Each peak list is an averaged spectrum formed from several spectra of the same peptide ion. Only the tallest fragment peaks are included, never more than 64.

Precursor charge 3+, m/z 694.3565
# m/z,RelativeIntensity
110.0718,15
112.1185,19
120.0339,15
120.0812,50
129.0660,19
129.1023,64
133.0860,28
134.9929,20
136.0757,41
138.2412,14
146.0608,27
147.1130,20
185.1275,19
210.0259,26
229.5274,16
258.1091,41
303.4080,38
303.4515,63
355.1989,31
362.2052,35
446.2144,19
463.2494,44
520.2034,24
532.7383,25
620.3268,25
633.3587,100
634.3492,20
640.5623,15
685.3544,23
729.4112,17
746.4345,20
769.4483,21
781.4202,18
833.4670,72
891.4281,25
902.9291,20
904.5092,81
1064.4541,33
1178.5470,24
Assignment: AGEFDPEKW[Trp->Kynurenin]IASLGITSQK
Estimated confidence: almost certain, 99%
Competing matches: none
Calculated monoisotopic mass: 2080.0477 Da | Intensity explained: 60% | Source protein: GTP pyrophosphokinase (relA, P0AG20) | Organism: Escherichia coli | Order not fixed by the main ion series: A1-G2, F4-D5, P6-W9, G14-I15, S17-Q18
Annotation:
120.0812 Imm-F
129.0660 b2
129.1023 y1-H2O
147.1130 y1
185.1275 internal IA
258.1091 b3
355.1989 internal PEK
362.2052 y3
446.2144 y4-NH3
463.2494 y4
520.2034 b5
532.7383 b9++
633.3587 y6
729.4112 y7-NH3
746.4345 y7
781.4202 y14++
833.4670 y8
904.5092 y9
1064.4541 b9

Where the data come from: Sample species: Escherichia coli. For these spectra the fragmentation method was HCD.